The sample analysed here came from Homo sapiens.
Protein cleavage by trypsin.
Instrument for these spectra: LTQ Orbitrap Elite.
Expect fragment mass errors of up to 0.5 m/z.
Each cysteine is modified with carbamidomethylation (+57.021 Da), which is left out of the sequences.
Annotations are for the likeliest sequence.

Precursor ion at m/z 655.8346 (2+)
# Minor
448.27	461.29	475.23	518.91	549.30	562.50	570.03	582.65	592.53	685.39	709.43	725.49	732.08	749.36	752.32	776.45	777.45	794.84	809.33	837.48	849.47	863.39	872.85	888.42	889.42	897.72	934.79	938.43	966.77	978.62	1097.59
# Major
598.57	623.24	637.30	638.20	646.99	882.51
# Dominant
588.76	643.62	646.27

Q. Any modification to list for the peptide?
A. Yes. Present: a heavy SILAC label on R11.

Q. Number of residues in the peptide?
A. It contains 11 residues.

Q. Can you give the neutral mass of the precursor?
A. 1309.655 Da, where the mass equals 2 times (m/z − 1.00728).

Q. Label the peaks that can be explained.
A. y4 at 448.27, y5 +N at 562.50, y6 +F at 709.43, y7 +Q at 837.48, y8 +E at 966.77, y9 +M at 1097.59, y9++ at 549.30, b6 at 749.36, b7 +N at 863.39, prec-H2O++ at 646.99

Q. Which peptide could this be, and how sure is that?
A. NVMEQFNPGLR(+6) (prob. 0.99)

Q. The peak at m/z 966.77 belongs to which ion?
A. The signal at m/z 966.77 corresponds to y8, namely the last 8 residues (EQFNPGLR), charge 1+.

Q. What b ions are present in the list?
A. b6 and b7.

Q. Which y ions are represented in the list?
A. y4, y5, y6, y7, y8 and y9.

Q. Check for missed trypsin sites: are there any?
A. There are none.